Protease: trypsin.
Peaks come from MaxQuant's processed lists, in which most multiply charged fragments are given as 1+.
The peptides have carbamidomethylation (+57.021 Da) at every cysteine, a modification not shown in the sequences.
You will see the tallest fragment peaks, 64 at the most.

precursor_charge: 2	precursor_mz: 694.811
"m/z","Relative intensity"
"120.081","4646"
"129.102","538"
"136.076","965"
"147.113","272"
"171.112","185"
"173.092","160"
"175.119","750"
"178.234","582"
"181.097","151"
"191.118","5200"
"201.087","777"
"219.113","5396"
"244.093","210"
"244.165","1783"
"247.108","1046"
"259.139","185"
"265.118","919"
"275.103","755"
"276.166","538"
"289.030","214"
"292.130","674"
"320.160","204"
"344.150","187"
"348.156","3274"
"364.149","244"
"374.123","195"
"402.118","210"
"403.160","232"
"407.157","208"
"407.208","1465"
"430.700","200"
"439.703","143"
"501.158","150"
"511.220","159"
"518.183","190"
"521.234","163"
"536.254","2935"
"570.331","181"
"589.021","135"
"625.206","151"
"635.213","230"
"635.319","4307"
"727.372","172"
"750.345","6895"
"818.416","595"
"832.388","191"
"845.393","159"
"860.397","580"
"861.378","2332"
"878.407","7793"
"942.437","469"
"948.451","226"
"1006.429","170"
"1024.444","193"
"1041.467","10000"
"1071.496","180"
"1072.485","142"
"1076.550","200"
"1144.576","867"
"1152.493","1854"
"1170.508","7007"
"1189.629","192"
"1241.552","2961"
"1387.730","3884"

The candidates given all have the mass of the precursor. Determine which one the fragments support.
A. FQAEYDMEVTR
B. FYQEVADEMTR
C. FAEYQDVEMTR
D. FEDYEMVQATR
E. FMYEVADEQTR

Choose C, FAEYQDVEMTR.

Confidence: 99%
Assignments: y8 (1041.467), y7 (878.407), y9 (1170.508), y6 (750.345), b2 (219.113), a2 (191.118), imm. F (120.081), y5 (635.319), b3 (348.156), y10 (1241.552), y4 (536.254), y7-NH3 (861.378), y9-H2O (1152.493), y3 (407.208), imm. Y (136.076), internal AE (201.087), y1 (175.119), internal YQ (292.130), y7-H2O (860.397), y2 (276.166), internal AEY (364.149), internal QD (244.093), internal YQD (407.157), a3 (320.160), y7-H2O^2+ (430.700), y8-NH3 (1024.444), y2-NH3 (259.139), y8^2+ (521.234), internal AE-CO (173.092), b4 (511.220), y7^2+ (439.703)